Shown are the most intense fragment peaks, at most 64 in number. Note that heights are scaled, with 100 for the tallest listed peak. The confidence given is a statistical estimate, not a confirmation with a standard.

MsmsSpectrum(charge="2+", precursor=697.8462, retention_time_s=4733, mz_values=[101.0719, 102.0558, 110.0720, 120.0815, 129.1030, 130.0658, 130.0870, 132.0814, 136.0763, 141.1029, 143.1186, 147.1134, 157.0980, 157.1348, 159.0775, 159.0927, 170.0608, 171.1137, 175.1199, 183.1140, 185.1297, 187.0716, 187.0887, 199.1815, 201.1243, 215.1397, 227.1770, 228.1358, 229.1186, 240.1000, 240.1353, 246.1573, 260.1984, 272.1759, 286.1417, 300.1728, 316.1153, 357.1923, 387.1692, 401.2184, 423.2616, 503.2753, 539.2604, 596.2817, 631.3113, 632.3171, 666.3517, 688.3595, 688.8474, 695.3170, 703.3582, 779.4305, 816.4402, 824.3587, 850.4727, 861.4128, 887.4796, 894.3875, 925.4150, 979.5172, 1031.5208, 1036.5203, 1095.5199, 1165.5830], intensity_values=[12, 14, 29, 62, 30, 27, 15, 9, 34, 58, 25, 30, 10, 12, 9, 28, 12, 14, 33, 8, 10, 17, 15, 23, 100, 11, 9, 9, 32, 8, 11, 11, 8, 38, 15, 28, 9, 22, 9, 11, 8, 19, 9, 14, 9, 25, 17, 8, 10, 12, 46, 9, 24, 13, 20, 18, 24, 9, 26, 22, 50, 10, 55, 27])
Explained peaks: 175.1199: y1 +R, 401.2184: y3 +PE, 695.3170: y5 +M[+15.9949]F, 824.3587: y6 +E, 925.4150: y7 +T, 1095.5199: y9 +GL, 300.1728: b2 +LW, 357.1923: b3 +G, 861.4128: y7-CH4SO, 1031.5208: y9-CH4SO, 539.2604: y9-H2O^2, 272.1759: a2, 688.8474: parent-H2O^2, 102.0558: imm(E), 120.0815: imm(F), 159.0927: imm(W)
Rank 1: LWGLTEM[+15.9949]FPER
Reliability: high, 95%
Calculated mass: 1393.6700 Da; Mass error: +5.6 ppm; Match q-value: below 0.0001; Taxon: Homo sapiens; Precursor neutral mass: 1393.678 Da; Order not shown by the fragments: L1-W2, M7-F8, P9-E10
Probable co-eluting peptide: DLGEEALNEYLK (2+, m/z 697.35): 147.1134: y1, 229.1186: b2, 260.1984: y2, 286.1417: b3, 423.2616: y3, 666.3517: y5, 779.4305: y6, 850.4727: y7, 979.5172: y8, 1165.5830: y10

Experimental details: Source organism: Homo sapiens. Recorded for this sample: strain: U-2 OS; material: cells. Proteins were subjected to digestion with trypsin. Spectra were acquired by HCD fragmentation; the instrument was Q Exactive HF.